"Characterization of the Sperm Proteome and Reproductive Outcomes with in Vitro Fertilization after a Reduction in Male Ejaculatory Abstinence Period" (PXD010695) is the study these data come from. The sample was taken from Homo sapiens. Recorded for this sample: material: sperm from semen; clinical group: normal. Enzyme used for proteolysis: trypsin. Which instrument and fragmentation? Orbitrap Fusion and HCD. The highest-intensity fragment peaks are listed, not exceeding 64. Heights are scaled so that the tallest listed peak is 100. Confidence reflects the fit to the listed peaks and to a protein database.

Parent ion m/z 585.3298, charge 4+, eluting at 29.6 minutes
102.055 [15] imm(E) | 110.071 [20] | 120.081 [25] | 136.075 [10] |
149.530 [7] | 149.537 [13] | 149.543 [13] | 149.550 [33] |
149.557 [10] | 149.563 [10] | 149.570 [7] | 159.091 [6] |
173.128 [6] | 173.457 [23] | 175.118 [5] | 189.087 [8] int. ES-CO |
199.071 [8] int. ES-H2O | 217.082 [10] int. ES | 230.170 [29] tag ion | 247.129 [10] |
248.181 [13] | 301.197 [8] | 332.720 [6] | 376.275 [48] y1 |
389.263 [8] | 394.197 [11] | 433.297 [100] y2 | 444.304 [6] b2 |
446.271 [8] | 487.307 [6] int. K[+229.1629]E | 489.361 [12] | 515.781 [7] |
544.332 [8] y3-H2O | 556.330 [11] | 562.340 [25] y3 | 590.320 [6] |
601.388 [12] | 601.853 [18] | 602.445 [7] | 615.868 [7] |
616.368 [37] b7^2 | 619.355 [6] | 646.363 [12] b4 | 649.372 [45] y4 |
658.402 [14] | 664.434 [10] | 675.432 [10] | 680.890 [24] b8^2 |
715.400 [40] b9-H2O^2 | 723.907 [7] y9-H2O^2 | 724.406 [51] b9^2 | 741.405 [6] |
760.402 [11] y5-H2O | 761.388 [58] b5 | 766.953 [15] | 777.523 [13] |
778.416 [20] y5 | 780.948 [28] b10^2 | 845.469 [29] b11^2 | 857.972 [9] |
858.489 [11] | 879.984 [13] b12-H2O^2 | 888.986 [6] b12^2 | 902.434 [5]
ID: [+229.1629]-TLSDDIK[+229.1629]ESLESEGK[+229.1629]
Match probability: 99%
PTMs: a TMT 6/10/11-plex tag on the N-terminus, a TMT 6/10/11-plex tag on K7 and a TMT 6/10/11-plex tag on K15 | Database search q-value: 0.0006 | Precursor neutral mass: 2337.290 Da | Order taken from the database: T1-L2, S3-D4, I6-K7